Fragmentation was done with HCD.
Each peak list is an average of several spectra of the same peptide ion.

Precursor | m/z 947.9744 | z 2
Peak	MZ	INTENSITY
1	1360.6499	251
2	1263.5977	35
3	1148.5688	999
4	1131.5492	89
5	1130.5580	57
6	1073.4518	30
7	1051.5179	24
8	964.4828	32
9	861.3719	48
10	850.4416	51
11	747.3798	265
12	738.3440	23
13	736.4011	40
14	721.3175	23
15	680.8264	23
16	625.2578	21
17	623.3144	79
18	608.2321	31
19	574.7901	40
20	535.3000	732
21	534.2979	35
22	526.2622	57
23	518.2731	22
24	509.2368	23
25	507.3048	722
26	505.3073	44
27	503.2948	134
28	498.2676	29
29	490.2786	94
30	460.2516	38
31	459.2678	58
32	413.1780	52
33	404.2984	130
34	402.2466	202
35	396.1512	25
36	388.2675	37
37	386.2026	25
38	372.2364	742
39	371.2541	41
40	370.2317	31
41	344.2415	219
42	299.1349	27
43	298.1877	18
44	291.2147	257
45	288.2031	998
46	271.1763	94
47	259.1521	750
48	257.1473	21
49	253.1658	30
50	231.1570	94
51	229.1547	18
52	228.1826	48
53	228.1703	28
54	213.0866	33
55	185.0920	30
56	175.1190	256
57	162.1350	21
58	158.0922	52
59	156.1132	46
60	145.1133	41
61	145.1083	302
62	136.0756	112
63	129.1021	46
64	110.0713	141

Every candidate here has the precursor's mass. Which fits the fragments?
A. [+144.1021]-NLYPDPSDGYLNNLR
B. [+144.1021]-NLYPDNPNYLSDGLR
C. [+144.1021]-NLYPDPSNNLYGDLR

C, peptide [+144.1021]-NLYPDPSNNLYGDLR. The b and y ions that match come to 15 for A, 12 for B and 18 for C.

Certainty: secure
Peak assignments:
  1148.5688 y10
  288.2031 y2
  259.1521 b1
  372.2364 b2
  535.3000 b3
  507.3048 a3
  145.1083 intact tag
  747.3798 b5
  175.1190 y1
  1360.6499 y12
  344.2415 a2
  136.0756 Imm-Y
  271.1763 y2-NH3
  231.1570 a1
  1131.5492 y10-NH3
  623.3144 y5
  1130.5580 y10-H2O
  526.2622 y9++
  158.0922 y1-NH3
  413.1780 int PSNN
  850.4416 y7
  736.4011 y6
  574.7901 y10++
  460.2516 y4
  1263.5977 y11
  213.0866 int PD
  964.4828 y8
  185.0920 int PS
  299.1349 int PSN
  386.2026 y3-NH3
  1051.5179 y9
  680.8264 y12++
  518.2731 b3-NH3
  625.2578 int PDPSNN